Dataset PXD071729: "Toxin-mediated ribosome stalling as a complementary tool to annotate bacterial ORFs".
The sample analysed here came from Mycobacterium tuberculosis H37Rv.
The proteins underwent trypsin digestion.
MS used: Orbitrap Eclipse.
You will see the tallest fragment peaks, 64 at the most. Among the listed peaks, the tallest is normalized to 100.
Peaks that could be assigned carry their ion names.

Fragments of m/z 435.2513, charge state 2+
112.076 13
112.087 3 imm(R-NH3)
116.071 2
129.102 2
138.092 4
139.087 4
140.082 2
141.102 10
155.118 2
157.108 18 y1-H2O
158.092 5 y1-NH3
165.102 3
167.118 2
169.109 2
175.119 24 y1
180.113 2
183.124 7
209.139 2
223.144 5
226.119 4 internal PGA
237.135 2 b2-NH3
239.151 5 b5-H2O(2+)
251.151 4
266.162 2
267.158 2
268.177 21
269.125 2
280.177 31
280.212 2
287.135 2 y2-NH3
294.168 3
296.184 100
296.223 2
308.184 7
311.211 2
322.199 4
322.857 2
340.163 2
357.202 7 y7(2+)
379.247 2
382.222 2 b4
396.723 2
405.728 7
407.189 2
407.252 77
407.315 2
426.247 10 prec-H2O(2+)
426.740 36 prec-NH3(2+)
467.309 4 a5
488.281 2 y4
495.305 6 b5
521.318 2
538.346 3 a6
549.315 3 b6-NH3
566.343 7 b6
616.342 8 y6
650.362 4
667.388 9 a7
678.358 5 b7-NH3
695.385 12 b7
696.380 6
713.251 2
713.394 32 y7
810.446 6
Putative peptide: RPGAIAER
P(correct): 99%
Modified residues: none
Chemical formula: C36H64N14O11
Theoretical neutral mass: 868.4879 Da
Bond coverage: 6 of 7
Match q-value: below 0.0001
From protein: Probable fatty acid synthase Fas (Fatty acid synthetase) (fas, P95029)
Taxon: Mycobacterium tuberculosis